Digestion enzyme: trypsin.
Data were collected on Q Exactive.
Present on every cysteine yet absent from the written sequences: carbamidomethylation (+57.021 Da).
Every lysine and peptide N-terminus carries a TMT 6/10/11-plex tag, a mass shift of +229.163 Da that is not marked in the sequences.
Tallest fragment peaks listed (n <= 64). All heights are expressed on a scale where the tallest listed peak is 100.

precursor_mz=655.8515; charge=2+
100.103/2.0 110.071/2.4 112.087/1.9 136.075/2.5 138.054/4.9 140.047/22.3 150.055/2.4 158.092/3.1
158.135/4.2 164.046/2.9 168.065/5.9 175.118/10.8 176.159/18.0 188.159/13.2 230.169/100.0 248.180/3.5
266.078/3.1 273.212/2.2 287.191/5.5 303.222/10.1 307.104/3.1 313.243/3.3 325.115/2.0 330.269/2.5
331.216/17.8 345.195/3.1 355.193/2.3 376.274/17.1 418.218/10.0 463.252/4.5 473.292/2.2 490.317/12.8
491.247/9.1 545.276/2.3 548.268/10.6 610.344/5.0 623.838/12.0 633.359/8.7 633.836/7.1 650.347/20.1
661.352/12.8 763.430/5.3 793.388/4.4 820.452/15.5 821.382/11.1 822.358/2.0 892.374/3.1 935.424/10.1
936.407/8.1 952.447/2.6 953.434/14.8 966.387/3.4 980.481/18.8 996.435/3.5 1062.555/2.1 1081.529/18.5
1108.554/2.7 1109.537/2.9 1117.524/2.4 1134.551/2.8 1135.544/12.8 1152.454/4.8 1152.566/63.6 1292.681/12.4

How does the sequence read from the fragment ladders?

The precursor is at m/z 655.8515, its charge is 2+, and its neutral mass is 1309.688 Da.

y series, reading in from the C-terminus, initial value water plus a proton (19.018):
y1 376.274: +357.256 = K(+229.16)
y2 490.317: +114.043 = N
y3 650.347: +160.030 = C(+57.02)
y4 763.430: +113.083 = L/I
y5 820.452: +57.022 = G
y6 980.481: +160.029 = C(+57.02)
What is left from the last y ion to MH+: 330.21 = T with the terminal +229.16

Series: b; read from: N-terminus; start: a proton (1.007):
b1 331.216: +330.209 = T with the terminal +229.16
b2 491.247: +160.031 = C(+57.02)
b3 548.268: +57.021 = G
b4 661.352: +113.084 = L/I
b5 821.382: +160.030 = C(+57.02)
b6 935.424: +114.042 = N
The whole peptide (MH+ - H2O) lies 357.26 above the last b ion, matching K(+229.16)

The matching sequence is TCGLCNK, which has a calculated mass of 1309.689 Da. The steps do not tell L from I, so the letters chosen there are not shown by the ladders.

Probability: 0.99
Ions assigned: 376.27 -> y1, 490.32 -> y2, 650.35 -> y3, 763.43 -> y4, 820.45 -> y5, 980.48 -> y6, 331.22 -> b1, 491.25 -> b2, 548.27 -> b3, 661.35 -> b4, 821.38 -> b5, 935.42 -> b6, 473.29 -> y2-NH3, 303.22 -> a1, 463.25 -> a2, 633.36 -> a4, 793.39 -> a5, 230.17 -> tag ion